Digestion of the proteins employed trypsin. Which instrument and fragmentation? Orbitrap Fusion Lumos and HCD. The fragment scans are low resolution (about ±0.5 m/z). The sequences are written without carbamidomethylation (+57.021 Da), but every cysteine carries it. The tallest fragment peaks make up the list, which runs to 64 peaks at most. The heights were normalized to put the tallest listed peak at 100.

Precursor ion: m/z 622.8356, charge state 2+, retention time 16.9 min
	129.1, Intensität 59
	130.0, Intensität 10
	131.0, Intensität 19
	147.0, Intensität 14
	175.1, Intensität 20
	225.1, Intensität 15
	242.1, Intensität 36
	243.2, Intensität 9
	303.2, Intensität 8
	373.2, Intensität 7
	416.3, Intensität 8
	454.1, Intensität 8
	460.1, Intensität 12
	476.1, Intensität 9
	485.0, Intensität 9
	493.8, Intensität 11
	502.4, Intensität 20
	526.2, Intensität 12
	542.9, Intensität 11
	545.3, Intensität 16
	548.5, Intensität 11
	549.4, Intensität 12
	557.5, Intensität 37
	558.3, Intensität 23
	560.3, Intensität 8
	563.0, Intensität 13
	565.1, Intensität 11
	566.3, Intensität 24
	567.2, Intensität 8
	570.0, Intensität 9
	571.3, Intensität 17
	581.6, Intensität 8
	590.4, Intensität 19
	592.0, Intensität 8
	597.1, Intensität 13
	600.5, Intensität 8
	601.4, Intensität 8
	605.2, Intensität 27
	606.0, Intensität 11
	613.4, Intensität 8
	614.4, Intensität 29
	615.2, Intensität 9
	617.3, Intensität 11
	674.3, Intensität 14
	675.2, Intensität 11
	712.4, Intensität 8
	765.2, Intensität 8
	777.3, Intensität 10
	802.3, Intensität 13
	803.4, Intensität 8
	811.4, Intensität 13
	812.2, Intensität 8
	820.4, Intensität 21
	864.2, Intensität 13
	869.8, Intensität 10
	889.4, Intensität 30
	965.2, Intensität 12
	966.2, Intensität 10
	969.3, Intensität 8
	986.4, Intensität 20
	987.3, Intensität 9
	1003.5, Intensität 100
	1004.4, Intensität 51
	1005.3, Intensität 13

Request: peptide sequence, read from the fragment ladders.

Neutral precursor mass: 1243.657 Da, from m/z 622.8356 at charge 2+.

y series, reading in from the C-terminus, initial value water plus a proton (19.018):
y1 175.1: +156.1 = R
y2 303.2: +128.1 = K/Q
y3 416.3: +113.1 = L/I
y4 545.3: +129.0 = E
y5 674.3: +129.0 = E
y6 802.3: +128.0 = K/Q
y7 889.4: +87.1 = S
y8 1003.5: +114.1 = N
Interval from the last y ion to the full peptide (MH+): 241.2 = a mass that would fit K/Q + L/I

b ladder from the N-terminus, baseline proton = 1.007:
b2 242.1: +241.1 = a mass that would fit K/Q + L/I
b(n) 571.3: +329.2 = a stretch that the mass alone does not identify

Result: [241.1]NS(K/Q)EEL(K/Q)R, incomplete where a mass is shown. L = Leu or Ile.

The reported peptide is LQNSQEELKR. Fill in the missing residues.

- LQ: calculated 241.143, observed 241.1
Peptide mass: 1243.652 Da (calculated).

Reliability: 99%
Matched peaks: y1 = 175.1; b2-NH3 = 225.1; b2 = 242.1; y2 = 303.2; y3 = 416.3; y8^2 = 502.4; y4 = 545.3; y9-H2O^2 = 557.5; y9^2 = 566.3; b5 = 571.3; y5 = 674.3; y6 = 802.3; y6 13C = 803.4; b7-H2O = 811.4; y7 = 889.4; y8 = 1003.5; y8 13C = 1004.4